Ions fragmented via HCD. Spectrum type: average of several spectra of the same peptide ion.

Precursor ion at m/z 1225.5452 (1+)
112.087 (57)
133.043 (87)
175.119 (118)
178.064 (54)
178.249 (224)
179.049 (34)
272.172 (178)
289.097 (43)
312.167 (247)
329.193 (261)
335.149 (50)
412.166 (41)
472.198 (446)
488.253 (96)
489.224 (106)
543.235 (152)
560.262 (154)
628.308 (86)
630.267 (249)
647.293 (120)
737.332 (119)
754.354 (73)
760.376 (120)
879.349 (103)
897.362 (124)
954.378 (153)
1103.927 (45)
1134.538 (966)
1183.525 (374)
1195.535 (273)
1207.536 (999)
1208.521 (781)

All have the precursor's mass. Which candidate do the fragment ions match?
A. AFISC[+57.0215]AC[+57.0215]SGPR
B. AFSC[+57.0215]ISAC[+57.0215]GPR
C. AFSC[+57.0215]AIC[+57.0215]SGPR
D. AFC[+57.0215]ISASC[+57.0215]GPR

Pick B, AFSC[+57.0215]ISAC[+57.0215]GPR.

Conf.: secure, 99%
Ions assigned:
imm R-NH3	112.087
imm C(cam)	133.043
y1	175.119
y2	272.172
internal-AC[+57.0215]G	289.097
y3	329.193
y4	489.224
y5-NH3	543.235
y5	560.262
y6-NH3	630.267
y6	647.293
b7	737.332
y7	760.376
b8-H2O	879.349
b8	897.362
b9	954.378
parent-H2O	1207.536
parent-NH3	1208.521